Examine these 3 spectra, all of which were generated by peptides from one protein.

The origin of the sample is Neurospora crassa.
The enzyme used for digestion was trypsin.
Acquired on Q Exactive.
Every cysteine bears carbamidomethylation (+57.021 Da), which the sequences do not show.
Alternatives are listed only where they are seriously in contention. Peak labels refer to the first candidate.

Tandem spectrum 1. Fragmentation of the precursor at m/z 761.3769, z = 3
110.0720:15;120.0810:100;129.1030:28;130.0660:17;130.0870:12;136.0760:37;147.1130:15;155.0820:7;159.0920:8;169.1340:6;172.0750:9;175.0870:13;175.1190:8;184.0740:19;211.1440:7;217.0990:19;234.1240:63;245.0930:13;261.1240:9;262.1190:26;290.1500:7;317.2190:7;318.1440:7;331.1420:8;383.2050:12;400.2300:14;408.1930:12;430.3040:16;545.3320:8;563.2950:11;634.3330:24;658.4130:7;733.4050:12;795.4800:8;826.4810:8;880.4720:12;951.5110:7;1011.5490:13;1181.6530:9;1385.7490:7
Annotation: 147.11 is y1 | 317.22 is y3 | 430.30 is y4 | 545.33 is y5 | 658.41 is y6 | 795.48 is y7 | 1011.55 is y9 | 1181.65 is y11 | 1385.75 is y13 | 262.12 is b2 | 129.10 is y1-H2O | 130.09 is y1-NH3 | 245.09 is b2-NH3 | 331.14 is b3-H2O | 234.12 is a2 | 110.07 is immonium H | 120.08 is immonium F
Possible sequences:
* NFSETGNFGFGISEHIDLGIK - very strong, 99%

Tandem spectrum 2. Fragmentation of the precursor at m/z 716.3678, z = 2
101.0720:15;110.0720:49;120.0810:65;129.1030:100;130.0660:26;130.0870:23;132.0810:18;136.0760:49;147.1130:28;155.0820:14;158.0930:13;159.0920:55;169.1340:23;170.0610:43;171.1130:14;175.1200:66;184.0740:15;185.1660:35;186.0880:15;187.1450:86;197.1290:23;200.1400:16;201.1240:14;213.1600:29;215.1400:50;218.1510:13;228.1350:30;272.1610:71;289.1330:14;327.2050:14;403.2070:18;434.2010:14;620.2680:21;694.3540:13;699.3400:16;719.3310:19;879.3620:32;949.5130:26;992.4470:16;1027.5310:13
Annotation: 175.12 is y1 | 434.20 is y4 | 620.27 is y6 | 719.33 is y7 | 879.36 is y8 | 992.45 is y9 | 213.16 is b2 | 158.09 is y1-NH3 | 185.17 is a2 | 327.21 is int(VLN)
Possible sequences:
* LVLNICVGESGDR - very strong, 99%

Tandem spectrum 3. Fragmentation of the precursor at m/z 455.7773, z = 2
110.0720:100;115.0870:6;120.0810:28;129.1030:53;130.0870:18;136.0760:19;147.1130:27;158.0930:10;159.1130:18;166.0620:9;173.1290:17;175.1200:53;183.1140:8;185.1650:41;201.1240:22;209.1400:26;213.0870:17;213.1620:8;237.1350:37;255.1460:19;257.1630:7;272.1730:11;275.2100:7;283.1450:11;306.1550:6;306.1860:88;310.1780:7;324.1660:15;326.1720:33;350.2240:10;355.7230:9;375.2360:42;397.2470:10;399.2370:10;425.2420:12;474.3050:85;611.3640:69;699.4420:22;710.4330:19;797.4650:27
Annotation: 175.12 is y1 | 375.24 is y3 | 474.31 is y4 | 611.36 is y5 | 306.19 is y5^2 | 710.43 is y6 | 355.72 is y6^2 | 797.47 is y7 | 399.24 is y7^2 | 201.12 is b2 | 158.09 is y1-NH3 | 257.16 is y2-NH3 | 183.11 is b2-H2O | 173.13 is a2 | 209.14 is int(VH-CO) | 237.14 is int(VH) | 306.16 is int(SVH-H2O) | 324.17 is int(SVH) | 110.07 is immonium H
Possible sequences:
* ISVHVTVR - very strong, 99%

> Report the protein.
Large ribosomal subunit protein uL5 (rpl-11, Q7RVN0).

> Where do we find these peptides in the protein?
LVLNICVGESGDR (19-31), ISVHVTVR (67-74), NFSETGNFGFGISEHIDLGIK (97-117).

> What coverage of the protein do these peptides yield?
42 of 174 amino acid residues (24%).